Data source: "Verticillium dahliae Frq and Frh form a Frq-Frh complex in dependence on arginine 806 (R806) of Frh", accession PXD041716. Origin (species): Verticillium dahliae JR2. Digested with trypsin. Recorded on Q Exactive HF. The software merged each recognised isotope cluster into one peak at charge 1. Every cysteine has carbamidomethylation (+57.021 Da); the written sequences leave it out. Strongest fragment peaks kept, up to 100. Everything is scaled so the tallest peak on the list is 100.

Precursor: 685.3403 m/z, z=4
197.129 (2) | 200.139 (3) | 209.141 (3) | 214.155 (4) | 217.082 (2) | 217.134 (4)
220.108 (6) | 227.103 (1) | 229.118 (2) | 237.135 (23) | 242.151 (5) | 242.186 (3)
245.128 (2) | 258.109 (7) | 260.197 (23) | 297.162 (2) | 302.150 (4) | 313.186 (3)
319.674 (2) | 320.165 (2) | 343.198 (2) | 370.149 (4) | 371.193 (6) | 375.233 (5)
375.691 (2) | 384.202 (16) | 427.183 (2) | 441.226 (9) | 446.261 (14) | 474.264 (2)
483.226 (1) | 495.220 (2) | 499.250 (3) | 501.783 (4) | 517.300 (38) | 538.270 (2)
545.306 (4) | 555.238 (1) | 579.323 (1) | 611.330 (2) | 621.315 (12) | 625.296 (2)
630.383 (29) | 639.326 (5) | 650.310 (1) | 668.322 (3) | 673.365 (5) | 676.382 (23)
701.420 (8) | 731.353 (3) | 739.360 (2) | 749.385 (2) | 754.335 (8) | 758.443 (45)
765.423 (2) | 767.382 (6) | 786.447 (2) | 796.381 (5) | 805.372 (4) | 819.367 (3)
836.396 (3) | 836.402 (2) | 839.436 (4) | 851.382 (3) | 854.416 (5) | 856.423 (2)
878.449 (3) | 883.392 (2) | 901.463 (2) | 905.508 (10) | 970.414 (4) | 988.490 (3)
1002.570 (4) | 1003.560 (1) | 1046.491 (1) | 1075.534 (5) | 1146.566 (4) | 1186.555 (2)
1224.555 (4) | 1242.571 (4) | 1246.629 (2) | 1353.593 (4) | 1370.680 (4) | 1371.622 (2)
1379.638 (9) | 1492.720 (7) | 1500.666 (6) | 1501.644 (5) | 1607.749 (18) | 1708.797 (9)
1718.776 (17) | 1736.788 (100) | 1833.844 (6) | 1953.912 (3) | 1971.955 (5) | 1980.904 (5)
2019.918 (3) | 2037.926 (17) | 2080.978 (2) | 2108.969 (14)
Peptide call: VHFGPTQSESTAHLDEPFGALAADLK [secure]
Monoisotopic mass: 2737.3348 Da; Bond coverage: 19 of 25; From protein: ACT domain-containing protein (BJF96_g9901, A0A2J8DA83); Protein positions: 50-75; Species: Verticillium dahliae; Observed mass: 2737.332 Da; Order not shown by the fragments: V1-H2, P5-T6, S10-A12, A23-D24, L25-K26
Peak identities: 260.20 -> y2, 446.26 -> y4, 517.30 -> y5, 630.38 -> y6, 701.42 -> y7, 758.44 -> y8, 905.51 -> y9, 1002.57 -> y10, 501.78 -> y10²⁺, 1246.63 -> y12, 878.45 -> y17²⁺, 1971.96 -> y19, 237.14 -> b2, 384.20 -> b3, 441.23 -> b4, 639.33 -> b6, 320.17 -> b6²⁺, 767.38 -> b7, 854.42 -> b8, 1242.57 -> b12, 1379.64 -> b13, 1492.72 -> b14, 1607.75 -> b15, 1736.79 -> b16, 1833.84 -> b17, 1980.90 -> b18, 2037.93 -> b19, 2108.97 -> b20, 242.19 -> y2-H2O, 621.32 -> b6-H2O, 836.40 -> b8-H2O, 483.23 -> b9-H2O²⁺, 1224.56 -> b12-H2O, 1718.78 -> b16-H2O, 2019.92 -> b19-H2O, 209.14 -> a2, 611.33 -> a6, 1708.80 -> a16, 2080.98 -> a20, 217.08 -> internal SE, 217.13 -> internal PF-CO, 227.10 -> internal EP, 229.12 -> internal LD, 242.15 -> internal GAL, 245.13 -> internal PF, 258.11 -> internal AAD, 302.15 -> internal FGP, 313.19 -> internal GALA, 371.19 -> internal LAAD, 495.22 -> internal HLDE